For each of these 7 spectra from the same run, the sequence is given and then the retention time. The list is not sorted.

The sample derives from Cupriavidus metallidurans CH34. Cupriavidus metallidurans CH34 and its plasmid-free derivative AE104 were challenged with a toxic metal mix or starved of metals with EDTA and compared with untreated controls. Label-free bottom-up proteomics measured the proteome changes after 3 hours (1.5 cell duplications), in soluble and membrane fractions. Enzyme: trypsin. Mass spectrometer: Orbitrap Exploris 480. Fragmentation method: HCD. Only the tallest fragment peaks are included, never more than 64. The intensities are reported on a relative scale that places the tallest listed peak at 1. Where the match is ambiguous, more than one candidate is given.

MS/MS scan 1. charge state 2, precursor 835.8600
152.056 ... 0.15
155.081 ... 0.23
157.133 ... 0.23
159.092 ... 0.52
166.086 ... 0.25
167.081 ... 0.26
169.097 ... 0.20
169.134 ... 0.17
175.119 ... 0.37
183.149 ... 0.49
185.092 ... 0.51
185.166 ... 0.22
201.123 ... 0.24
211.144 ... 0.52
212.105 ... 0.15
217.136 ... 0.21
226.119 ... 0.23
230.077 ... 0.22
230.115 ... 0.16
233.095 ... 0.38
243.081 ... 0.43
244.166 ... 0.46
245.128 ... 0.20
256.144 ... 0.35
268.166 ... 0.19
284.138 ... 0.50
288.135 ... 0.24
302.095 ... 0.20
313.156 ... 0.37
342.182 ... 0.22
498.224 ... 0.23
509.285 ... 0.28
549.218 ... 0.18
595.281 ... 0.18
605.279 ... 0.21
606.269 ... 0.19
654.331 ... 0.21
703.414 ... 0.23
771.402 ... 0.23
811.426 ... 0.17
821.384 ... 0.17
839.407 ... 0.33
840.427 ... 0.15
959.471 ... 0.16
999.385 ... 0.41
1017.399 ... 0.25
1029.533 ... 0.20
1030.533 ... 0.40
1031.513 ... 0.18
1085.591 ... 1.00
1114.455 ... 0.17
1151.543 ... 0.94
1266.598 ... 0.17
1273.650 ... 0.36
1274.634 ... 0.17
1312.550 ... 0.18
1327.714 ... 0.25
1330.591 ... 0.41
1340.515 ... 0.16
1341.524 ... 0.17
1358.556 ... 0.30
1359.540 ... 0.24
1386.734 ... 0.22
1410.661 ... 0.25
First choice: EMGSDPDREPPFFF
Match probability: 0.99
Peak annotations:
152.056 ... 0.15 <?>
155.081 ... 0.23 <?>
157.133 ... 0.23 <?>
159.092 ... 0.52 <?>
166.086 ... 0.25 <y1>
167.081 ... 0.26 <?>
169.097 ... 0.20 <?>
169.134 ... 0.17 <?>
175.119 ... 0.37 <?>
183.149 ... 0.49 <?>
185.092 ... 0.51 <?>
185.166 ... 0.22 <?>
201.123 ... 0.24 <?>
211.144 ... 0.52 <?>
212.105 ... 0.15 <?>
217.136 ... 0.21 <?>
226.119 ... 0.23 <?>
230.077 ... 0.22 <?>
230.115 ... 0.16 <?>
233.095 ... 0.38 <a2>
243.081 ... 0.43 <b2-H2O>
244.166 ... 0.46 <?>
245.128 ... 0.20 <?>
256.144 ... 0.35 <?>
268.166 ... 0.19 <?>
284.138 ... 0.50 <?>
288.135 ... 0.24 <?>
302.095 ... 0.20 <?>
313.156 ... 0.37 <y2>
342.182 ... 0.22 <int PPF>
498.224 ... 0.23 <?>
509.285 ... 0.28 <?>
549.218 ... 0.18 <b10-NH3++>
595.281 ... 0.18 <?>
605.279 ... 0.21 <?>
606.269 ... 0.19 <?>
654.331 ... 0.21 <y5>
703.414 ... 0.23 <?>
771.402 ... 0.23 <?>
811.426 ... 0.17 <?>
821.384 ... 0.17 <?>
839.407 ... 0.33 <?>
840.427 ... 0.15 <?>
959.471 ... 0.16 <?>
999.385 ... 0.41 <b9-H2O>
1017.399 ... 0.25 <b9>
1029.533 ... 0.20 <?>
1030.533 ... 0.40 <?>
1031.513 ... 0.18 <?>
1085.591 ... 1.00 <?>
1114.455 ... 0.17 <b10>
1151.543 ... 0.94 <y9>
1266.598 ... 0.17 <y10>
1273.650 ... 0.36 <?>
1274.634 ... 0.17 <?>
1312.550 ... 0.18 <?>
1327.714 ... 0.25 <?>
1330.591 ... 0.41 <?>
1340.515 ... 0.16 <?>
1341.524 ... 0.17 <b12-NH3>
1358.556 ... 0.30 <b12>
1359.540 ... 0.24 <?>
1386.734 ... 0.22 <?>
1410.661 ... 0.25 <y12>
RT: 121.7 min

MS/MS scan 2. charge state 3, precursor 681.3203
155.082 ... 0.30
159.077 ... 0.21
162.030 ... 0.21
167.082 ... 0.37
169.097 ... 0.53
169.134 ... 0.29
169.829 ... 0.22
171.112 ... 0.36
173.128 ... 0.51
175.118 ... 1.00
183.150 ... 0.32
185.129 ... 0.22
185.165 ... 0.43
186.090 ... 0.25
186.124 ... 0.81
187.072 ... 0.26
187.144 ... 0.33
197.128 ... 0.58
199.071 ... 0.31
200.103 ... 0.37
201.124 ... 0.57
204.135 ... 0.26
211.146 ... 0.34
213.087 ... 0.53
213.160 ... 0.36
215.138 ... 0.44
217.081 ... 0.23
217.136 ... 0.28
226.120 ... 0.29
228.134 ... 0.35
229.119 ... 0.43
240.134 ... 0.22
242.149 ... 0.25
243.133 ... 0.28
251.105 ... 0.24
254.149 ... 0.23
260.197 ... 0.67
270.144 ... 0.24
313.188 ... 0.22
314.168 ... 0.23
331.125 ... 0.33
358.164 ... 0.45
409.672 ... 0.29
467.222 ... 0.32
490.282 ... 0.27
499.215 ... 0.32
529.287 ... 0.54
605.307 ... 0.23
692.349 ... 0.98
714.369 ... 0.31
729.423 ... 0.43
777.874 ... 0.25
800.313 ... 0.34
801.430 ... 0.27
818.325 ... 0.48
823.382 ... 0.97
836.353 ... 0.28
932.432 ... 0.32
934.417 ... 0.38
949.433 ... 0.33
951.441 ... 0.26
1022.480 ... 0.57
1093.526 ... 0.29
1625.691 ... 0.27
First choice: TN(+0.98)NSVMSTIAAQMSDTEIK
Match probability: 0.90
Other possibilities: TNN(+0.98)SVMSTIAAQMSDTEIK [0.05]
Peak annotations, assuming the first:
155.082 ... 0.30 <?>
159.077 ... 0.21 <?>
162.030 ... 0.21 <?>
167.082 ... 0.37 <?>
169.097 ... 0.53 <?>
169.134 ... 0.29 <?>
169.829 ... 0.22 <?>
171.112 ... 0.36 <?>
173.128 ... 0.51 <?>
175.118 ... 1.00 <?>
183.150 ... 0.32 <?>
185.129 ... 0.22 <?>
185.165 ... 0.43 <?>
186.090 ... 0.25 <?>
186.124 ... 0.81 <?>
187.072 ... 0.26 <?>
187.144 ... 0.33 <?>
197.128 ... 0.58 <?>
199.071 ... 0.31 <b2-H2O>
200.103 ... 0.37 <?>
201.124 ... 0.57 <?>
204.135 ... 0.26 <?>
211.146 ... 0.34 <?>
213.087 ... 0.53 <?>
213.160 ... 0.36 <?>
215.138 ... 0.44 <?>
217.081 ... 0.23 <b2>
217.136 ... 0.28 <?>
226.120 ... 0.29 <?>
228.134 ... 0.35 <?>
229.119 ... 0.43 <?>
240.134 ... 0.22 <?>
242.149 ... 0.25 <?>
243.133 ... 0.28 <?>
251.105 ... 0.24 <?>
254.149 ... 0.23 <?>
260.197 ... 0.67 <y2>
270.144 ... 0.24 <?>
313.188 ... 0.22 <?>
314.168 ... 0.23 <?>
331.125 ... 0.33 <b3>
358.164 ... 0.45 <?>
409.672 ... 0.29 <?>
467.222 ... 0.32 <y8-H2O++>
490.282 ... 0.27 <y4>
499.215 ... 0.32 <b5-H2O>
529.287 ... 0.54 <?>
605.307 ... 0.23 <y5>
692.349 ... 0.98 <y6>
714.369 ... 0.31 <?>
729.423 ... 0.43 <?>
777.874 ... 0.25 <?>
800.313 ... 0.34 <?>
801.430 ... 0.27 <?>
818.325 ... 0.48 <b8-H2O>
823.382 ... 0.97 <y7>
836.353 ... 0.28 <b8>
932.432 ... 0.32 <?>
934.417 ... 0.38 <y8-NH3>
949.433 ... 0.33 <b9>
951.441 ... 0.26 <y8>
1022.480 ... 0.57 <y9>
1093.526 ... 0.29 <y10>
1625.691 ... 0.27 <?>
RT: 114.9 min

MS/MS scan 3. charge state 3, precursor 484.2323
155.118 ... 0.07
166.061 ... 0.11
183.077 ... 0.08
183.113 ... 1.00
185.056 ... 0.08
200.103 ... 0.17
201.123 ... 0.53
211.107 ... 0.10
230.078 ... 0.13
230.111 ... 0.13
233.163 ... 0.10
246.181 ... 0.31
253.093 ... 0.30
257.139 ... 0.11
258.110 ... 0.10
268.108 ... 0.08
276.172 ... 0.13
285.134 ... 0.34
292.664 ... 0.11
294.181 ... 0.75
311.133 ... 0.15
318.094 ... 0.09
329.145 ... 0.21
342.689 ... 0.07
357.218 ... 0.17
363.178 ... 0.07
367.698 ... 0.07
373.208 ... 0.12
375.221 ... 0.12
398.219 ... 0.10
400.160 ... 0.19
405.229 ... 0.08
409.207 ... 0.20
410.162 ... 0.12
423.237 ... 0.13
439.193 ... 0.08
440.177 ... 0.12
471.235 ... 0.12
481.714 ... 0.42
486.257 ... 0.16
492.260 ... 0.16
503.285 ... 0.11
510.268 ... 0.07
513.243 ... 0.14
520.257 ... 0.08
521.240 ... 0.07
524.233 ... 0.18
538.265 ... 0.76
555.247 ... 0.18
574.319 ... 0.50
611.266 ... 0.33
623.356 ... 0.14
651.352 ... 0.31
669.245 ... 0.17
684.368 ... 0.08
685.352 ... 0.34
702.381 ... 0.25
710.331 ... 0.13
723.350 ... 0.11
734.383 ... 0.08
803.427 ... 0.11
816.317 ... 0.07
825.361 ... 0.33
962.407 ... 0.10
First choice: EVLFHDVSN(+0.98)DFK
Match probability: 0.99
Peak annotations:
155.118 ... 0.07 <?>
166.061 ... 0.11 <?>
183.077 ... 0.08 <?>
183.113 ... 1.00 <?>
185.056 ... 0.08 <?>
200.103 ... 0.17 <?>
201.123 ... 0.53 <a2>
211.107 ... 0.10 <b2-H2O>
230.078 ... 0.13 <?>
230.111 ... 0.13 <?>
233.163 ... 0.10 <?>
246.181 ... 0.31 <?>
253.093 ... 0.30 <?>
257.139 ... 0.11 <?>
258.110 ... 0.10 <?>
268.108 ... 0.08 <?>
276.172 ... 0.13 <y2-H2O>
285.134 ... 0.34 <?>
292.664 ... 0.11 <?>
294.181 ... 0.75 <y2>
311.133 ... 0.15 <?>
318.094 ... 0.09 <int SN(+0.98)D>
329.145 ... 0.21 <?>
342.689 ... 0.07 <?>
357.218 ... 0.17 <?>
363.178 ... 0.07 <?>
367.698 ... 0.07 <?>
373.208 ... 0.12 <?>
375.221 ... 0.12 <?>
398.219 ... 0.10 <int LFH>
400.160 ... 0.19 <int FHD>
405.229 ... 0.08 <?>
409.207 ... 0.20 <y3>
410.162 ... 0.12 <?>
423.237 ... 0.13 <?>
439.193 ... 0.08 <int HDVS>
440.177 ... 0.12 <?>
471.235 ... 0.12 <?>
481.714 ... 0.42 <y8++>
486.257 ... 0.16 <?>
492.260 ... 0.16 <?>
503.285 ... 0.11 <?>
510.268 ... 0.07 <?>
513.243 ... 0.14 <int LFHD>
520.257 ... 0.08 <?>
521.240 ... 0.07 <?>
524.233 ... 0.18 <y4>
538.265 ... 0.76 <?>
555.247 ... 0.18 <y9++>
574.319 ... 0.50 <?>
611.266 ... 0.33 <y5>
623.356 ... 0.14 <?>
651.352 ... 0.31 <?>
669.245 ... 0.17 <?>
684.368 ... 0.08 <?>
685.352 ... 0.34 <?>
702.381 ... 0.25 <?>
710.331 ... 0.13 <y6>
723.350 ... 0.11 <b6-H2O>
734.383 ... 0.08 <?>
803.427 ... 0.11 <?>
816.317 ... 0.07 <?>
825.361 ... 0.33 <y7>
962.407 ... 0.10 <y8>
RT: 67.2 min

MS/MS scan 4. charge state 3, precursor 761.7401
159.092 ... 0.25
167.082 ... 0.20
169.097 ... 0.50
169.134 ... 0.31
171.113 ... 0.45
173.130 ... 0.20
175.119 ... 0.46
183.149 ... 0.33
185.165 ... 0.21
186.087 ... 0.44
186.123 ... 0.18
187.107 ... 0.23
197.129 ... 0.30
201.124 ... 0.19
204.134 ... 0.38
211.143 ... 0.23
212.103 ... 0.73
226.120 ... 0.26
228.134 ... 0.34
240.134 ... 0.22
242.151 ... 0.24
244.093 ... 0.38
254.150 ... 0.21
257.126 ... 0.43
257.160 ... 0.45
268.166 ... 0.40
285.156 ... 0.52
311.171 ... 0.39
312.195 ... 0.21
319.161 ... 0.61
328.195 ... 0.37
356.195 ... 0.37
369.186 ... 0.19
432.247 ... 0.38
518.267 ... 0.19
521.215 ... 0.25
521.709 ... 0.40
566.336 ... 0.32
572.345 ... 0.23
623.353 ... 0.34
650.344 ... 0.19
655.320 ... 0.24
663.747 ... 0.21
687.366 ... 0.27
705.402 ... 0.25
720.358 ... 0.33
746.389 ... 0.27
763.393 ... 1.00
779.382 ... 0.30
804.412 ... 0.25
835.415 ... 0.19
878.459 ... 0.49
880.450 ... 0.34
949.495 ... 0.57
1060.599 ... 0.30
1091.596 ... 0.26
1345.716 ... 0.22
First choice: AGGVAPAVLNAANEVAVEAFLN(+0.98)GK
Match probability: 0.99
Peak annotations:
159.092 ... 0.25 <?>
167.082 ... 0.20 <?>
169.097 ... 0.50 <?>
169.134 ... 0.31 <?>
171.113 ... 0.45 <?>
173.130 ... 0.20 <?>
175.119 ... 0.46 <?>
183.149 ... 0.33 <?>
185.165 ... 0.21 <?>
186.087 ... 0.44 <b3>
186.123 ... 0.18 <y2-H2O>
187.107 ... 0.23 <y2-NH3>
197.129 ... 0.30 <?>
201.124 ... 0.19 <?>
204.134 ... 0.38 <y2>
211.143 ... 0.23 <?>
212.103 ... 0.73 <?>
226.120 ... 0.26 <?>
228.134 ... 0.34 <int GVA>
240.134 ... 0.22 <int APA>
242.151 ... 0.24 <?>
244.093 ... 0.38 <?>
254.150 ... 0.21 <?>
257.126 ... 0.43 <int NAA>
257.160 ... 0.45 <a4>
268.166 ... 0.40 <int VAP>
285.156 ... 0.52 <b4>
311.171 ... 0.39 <?>
312.195 ... 0.21 <?>
319.161 ... 0.61 <y3>
328.195 ... 0.37 <a5>
356.195 ... 0.37 <b5>
369.186 ... 0.19 <?>
432.247 ... 0.38 <y4>
518.267 ... 0.19 <?>
521.215 ... 0.25 <?>
521.709 ... 0.40 <?>
566.336 ... 0.32 <?>
572.345 ... 0.23 <?>
623.353 ... 0.34 <b8>
650.344 ... 0.19 <y6>
655.320 ... 0.24 <?>
663.747 ... 0.21 <?>
687.366 ... 0.27 <?>
705.402 ... 0.25 <?>
720.358 ... 0.33 <?>
746.389 ... 0.27 <?>
763.393 ... 1.00 <?>
779.382 ... 0.30 <y7>
804.412 ... 0.25 <?>
835.415 ... 0.19 <?>
878.459 ... 0.49 <y8>
880.450 ... 0.34 <y17++>
949.495 ... 0.57 <y9>
1060.599 ... 0.30 <?>
1091.596 ... 0.26 <?>
1345.716 ... 0.22 <?>
RT: 147.0 min

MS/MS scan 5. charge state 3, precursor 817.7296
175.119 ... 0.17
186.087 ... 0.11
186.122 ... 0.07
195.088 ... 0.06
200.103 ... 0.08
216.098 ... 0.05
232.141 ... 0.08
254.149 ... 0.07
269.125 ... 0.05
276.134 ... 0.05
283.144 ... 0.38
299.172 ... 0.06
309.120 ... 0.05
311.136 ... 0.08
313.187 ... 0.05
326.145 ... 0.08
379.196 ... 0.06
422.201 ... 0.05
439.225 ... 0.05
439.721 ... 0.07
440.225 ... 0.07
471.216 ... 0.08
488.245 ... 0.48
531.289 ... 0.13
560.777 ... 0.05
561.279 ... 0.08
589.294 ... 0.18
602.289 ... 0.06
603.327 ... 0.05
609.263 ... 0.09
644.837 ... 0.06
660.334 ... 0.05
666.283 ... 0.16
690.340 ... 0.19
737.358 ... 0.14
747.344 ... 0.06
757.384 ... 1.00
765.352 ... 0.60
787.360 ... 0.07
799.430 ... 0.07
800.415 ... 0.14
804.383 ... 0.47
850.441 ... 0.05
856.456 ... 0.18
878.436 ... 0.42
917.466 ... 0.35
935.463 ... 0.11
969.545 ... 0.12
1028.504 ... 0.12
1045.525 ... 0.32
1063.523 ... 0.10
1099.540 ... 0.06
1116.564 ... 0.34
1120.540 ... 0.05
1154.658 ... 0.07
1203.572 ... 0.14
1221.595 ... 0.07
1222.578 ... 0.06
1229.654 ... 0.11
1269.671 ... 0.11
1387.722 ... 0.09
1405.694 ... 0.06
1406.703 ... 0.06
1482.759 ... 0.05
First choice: YFQEDNTANVDK(+57.02)LVPEGIEGR
Match probability: 0.85
Peak annotations:
175.119 ... 0.17 <y1>
186.087 ... 0.11 <?>
186.122 ... 0.07 <?>
195.088 ... 0.06 <?>
200.103 ... 0.08 <?>
216.098 ... 0.05 <?>
232.141 ... 0.08 <y2>
254.149 ... 0.07 <?>
269.125 ... 0.05 <?>
276.134 ... 0.05 <?>
283.144 ... 0.38 <a2>
299.172 ... 0.06 <?>
309.120 ... 0.05 <?>
311.136 ... 0.08 <b2>
313.187 ... 0.05 <?>
326.145 ... 0.08 <?>
379.196 ... 0.06 <y7++>
422.201 ... 0.05 <?>
439.225 ... 0.05 <?>
439.721 ... 0.07 <?>
440.225 ... 0.07 <?>
471.216 ... 0.08 <?>
488.245 ... 0.48 <?>
531.289 ... 0.13 <y5>
560.777 ... 0.05 <?>
561.279 ... 0.08 <?>
589.294 ... 0.18 <?>
602.289 ... 0.06 <?>
603.327 ... 0.05 <?>
609.263 ... 0.09 <?>
644.837 ... 0.06 <?>
660.334 ... 0.05 <y6>
666.283 ... 0.16 <?>
690.340 ... 0.19 <?>
737.358 ... 0.14 <?>
747.344 ... 0.06 <?>
757.384 ... 1.00 <y7>
765.352 ... 0.60 <?>
787.360 ... 0.07 <?>
799.430 ... 0.07 <?>
800.415 ... 0.14 <?>
804.383 ... 0.47 <?>
850.441 ... 0.05 <?>
856.456 ... 0.18 <y8>
878.436 ... 0.42 <?>
917.466 ... 0.35 <?>
935.463 ... 0.11 <?>
969.545 ... 0.12 <y9>
1028.504 ... 0.12 <?>
1045.525 ... 0.32 <?>
1063.523 ... 0.10 <?>
1099.540 ... 0.06 <?>
1116.564 ... 0.34 <?>
1120.540 ... 0.05 <?>
1154.658 ... 0.07 <y10>
1203.572 ... 0.14 <?>
1221.595 ... 0.07 <?>
1222.578 ... 0.06 <?>
1229.654 ... 0.11 <?>
1269.671 ... 0.11 <y11>
1387.722 ... 0.09 <?>
1405.694 ... 0.06 <?>
1406.703 ... 0.06 <?>
1482.759 ... 0.05 <?>
RT: 88.7 min

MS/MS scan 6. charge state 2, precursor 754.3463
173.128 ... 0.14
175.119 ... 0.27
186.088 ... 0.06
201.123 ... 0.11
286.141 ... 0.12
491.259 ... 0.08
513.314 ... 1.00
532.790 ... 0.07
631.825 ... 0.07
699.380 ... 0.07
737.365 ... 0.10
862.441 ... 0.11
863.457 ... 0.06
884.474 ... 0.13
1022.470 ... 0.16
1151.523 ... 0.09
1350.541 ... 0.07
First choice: GDIAEC(+57.02)YADPGIAR
Match probability: 0.99
Peak annotations:
173.128 ... 0.14 <?>
175.119 ... 0.27 <y1>
186.088 ... 0.06 <?>
201.123 ... 0.11 <?>
286.141 ... 0.12 <b3>
491.259 ... 0.08 <?>
513.314 ... 1.00 <y5>
532.790 ... 0.07 <?>
631.825 ... 0.07 <?>
699.380 ... 0.07 <y7>
737.365 ... 0.10 <?>
862.441 ... 0.11 <y8>
863.457 ... 0.06 <?>
884.474 ... 0.13 <?>
1022.470 ... 0.16 <y9>
1151.523 ... 0.09 <y10>
1350.541 ... 0.07 <?>
RT: 60.4 min

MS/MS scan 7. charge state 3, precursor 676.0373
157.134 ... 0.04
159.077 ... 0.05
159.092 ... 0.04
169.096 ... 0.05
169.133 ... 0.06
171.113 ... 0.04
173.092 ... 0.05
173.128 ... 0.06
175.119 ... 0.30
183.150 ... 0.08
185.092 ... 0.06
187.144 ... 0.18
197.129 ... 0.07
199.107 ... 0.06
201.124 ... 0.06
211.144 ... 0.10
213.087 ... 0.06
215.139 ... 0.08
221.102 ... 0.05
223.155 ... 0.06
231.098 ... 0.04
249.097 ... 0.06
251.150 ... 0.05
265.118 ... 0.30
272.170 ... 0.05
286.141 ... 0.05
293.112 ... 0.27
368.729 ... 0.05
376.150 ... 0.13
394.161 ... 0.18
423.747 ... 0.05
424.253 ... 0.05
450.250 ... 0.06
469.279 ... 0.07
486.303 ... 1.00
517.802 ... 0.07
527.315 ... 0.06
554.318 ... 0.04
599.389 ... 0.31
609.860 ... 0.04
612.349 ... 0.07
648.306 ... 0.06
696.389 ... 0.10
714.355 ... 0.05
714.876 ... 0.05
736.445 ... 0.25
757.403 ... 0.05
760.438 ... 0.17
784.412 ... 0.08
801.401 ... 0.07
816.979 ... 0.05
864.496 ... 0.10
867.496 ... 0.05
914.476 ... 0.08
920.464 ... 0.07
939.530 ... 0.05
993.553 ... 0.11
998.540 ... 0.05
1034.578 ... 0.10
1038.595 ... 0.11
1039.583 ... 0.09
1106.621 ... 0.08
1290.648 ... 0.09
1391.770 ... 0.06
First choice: YETIKDGLLEQHIPTIR
Match probability: 0.99
Peak annotations:
157.134 ... 0.04 <?>
159.077 ... 0.05 <?>
159.092 ... 0.04 <?>
169.096 ... 0.05 <?>
169.133 ... 0.06 <?>
171.113 ... 0.04 <int GL>
173.092 ... 0.05 <?>
173.128 ... 0.06 <?>
175.119 ... 0.30 <y1>
183.150 ... 0.08 <int IP-CO>
185.092 ... 0.06 <?>
187.144 ... 0.18 <int TI-CO>
197.129 ... 0.07 <int TI-H2O>
199.107 ... 0.06 <int PT>
201.124 ... 0.06 <?>
211.144 ... 0.10 <int IP>
213.087 ... 0.06 <int ET-H2O>
215.139 ... 0.08 <int TI>
221.102 ... 0.05 <?>
223.155 ... 0.06 <int HI-CO>
231.098 ... 0.04 <int ET>
249.097 ... 0.06 <?>
251.150 ... 0.05 <int HI>
265.118 ... 0.30 <a2>
272.170 ... 0.05 <?>
286.141 ... 0.05 <int DGL>
293.112 ... 0.27 <b2>
368.729 ... 0.05 <y6++>
376.150 ... 0.13 <b3-H2O>
394.161 ... 0.18 <b3>
423.747 ... 0.05 <y7-H2O++>
424.253 ... 0.05 <?>
450.250 ... 0.06 <?>
469.279 ... 0.07 <y4-NH3>
486.303 ... 1.00 <y4>
517.802 ... 0.07 <?>
527.315 ... 0.06 <?>
554.318 ... 0.04 <?>
599.389 ... 0.31 <y5>
609.860 ... 0.04 <?>
612.349 ... 0.07 <?>
648.306 ... 0.06 <?>
696.389 ... 0.10 <y12++>
714.355 ... 0.05 <b12++>
714.876 ... 0.05 <?>
736.445 ... 0.25 <y6>
757.403 ... 0.05 <?>
760.438 ... 0.17 <y13++>
784.412 ... 0.08 <?>
801.401 ... 0.07 <?>
816.979 ... 0.05 <y14++>
864.496 ... 0.10 <y7>
867.496 ... 0.05 <y15++>
914.476 ... 0.08 <?>
920.464 ... 0.07 <b8>
939.530 ... 0.05 <?>
993.553 ... 0.11 <y8>
998.540 ... 0.05 <?>
1034.578 ... 0.10 <?>
1038.595 ... 0.11 <?>
1039.583 ... 0.09 <?>
1106.621 ... 0.08 <y9>
1290.648 ... 0.09 <b11>
1391.770 ... 0.06 <y12>
RT: 102.6 min